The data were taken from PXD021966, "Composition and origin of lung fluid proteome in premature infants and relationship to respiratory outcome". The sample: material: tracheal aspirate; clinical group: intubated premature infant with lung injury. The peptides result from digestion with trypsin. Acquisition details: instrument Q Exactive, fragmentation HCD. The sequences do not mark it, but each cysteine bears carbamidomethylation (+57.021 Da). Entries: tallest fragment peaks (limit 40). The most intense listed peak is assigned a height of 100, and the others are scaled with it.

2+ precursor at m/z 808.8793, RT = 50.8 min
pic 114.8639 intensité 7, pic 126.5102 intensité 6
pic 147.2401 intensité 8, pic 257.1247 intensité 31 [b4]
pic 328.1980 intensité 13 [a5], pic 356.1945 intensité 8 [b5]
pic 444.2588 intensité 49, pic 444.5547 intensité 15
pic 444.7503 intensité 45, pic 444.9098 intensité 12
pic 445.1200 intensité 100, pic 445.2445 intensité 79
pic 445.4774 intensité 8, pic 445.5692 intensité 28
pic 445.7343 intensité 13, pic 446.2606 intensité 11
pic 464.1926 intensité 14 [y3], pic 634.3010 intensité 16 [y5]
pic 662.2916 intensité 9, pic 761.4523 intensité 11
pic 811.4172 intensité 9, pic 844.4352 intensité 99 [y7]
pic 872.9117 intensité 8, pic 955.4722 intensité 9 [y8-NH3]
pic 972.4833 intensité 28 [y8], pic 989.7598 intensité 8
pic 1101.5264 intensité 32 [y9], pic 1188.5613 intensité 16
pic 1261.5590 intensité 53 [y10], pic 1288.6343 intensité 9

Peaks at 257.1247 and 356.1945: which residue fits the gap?
The match is valine (V): gap 99.0698, residue mass 99.0684.

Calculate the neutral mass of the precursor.
1615.744 Da; that is (m/z − 1.00728) times 2.

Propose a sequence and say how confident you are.
AGGAVCEQPLGLECR [0.99]